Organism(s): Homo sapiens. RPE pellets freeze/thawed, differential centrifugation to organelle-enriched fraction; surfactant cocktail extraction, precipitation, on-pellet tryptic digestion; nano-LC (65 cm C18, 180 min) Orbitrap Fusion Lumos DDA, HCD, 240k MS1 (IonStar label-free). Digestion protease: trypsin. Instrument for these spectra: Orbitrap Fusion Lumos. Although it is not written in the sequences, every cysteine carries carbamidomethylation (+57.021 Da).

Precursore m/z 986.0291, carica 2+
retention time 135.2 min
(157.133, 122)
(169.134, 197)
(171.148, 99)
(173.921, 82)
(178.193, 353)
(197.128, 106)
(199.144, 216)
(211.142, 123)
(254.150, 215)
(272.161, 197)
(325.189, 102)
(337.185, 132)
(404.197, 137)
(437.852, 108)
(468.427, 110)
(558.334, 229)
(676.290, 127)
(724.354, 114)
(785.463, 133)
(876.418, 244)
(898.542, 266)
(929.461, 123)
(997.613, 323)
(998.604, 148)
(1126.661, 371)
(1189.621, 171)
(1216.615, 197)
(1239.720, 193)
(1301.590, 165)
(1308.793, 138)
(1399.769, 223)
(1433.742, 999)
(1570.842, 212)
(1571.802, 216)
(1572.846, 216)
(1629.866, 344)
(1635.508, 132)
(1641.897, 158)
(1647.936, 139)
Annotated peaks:
558.334 y5
785.463 y7 +NL
898.542 y8 +L
997.613 y9 +V
1126.661 y10 +E
1239.720 y11 +L
1399.769 y12 +C
1570.842 y14 +GN
1641.897 y15 +A
199.144 b2 +VV
171.148 a2
Putative peptide: VVMAGNCLEVLNLGVLNR
Confidence: firm, 99%
Error: -0.2 ppm; Share of listed intensity explained: 31%; Backbone bonds with an ion: 10 of 17; Source protein: PH domain leucine-rich repeat-containing protein phosphatase 2 (PHLPP2, Q6ZVD8); Position in protein: 396-413; Taxon: Homo sapiens; Residues whose order the peaks leave open: G5-N6, N12-L13, G14-R18
Further peaks fit a co-eluting peptide: LASAPVPFTVLSLTGNPCK, 2+, precursor 986.53. Ions: b3 272.161, y3 404.197, y8 876.418, y11 1189.621, y13 1433.742, y15 1629.866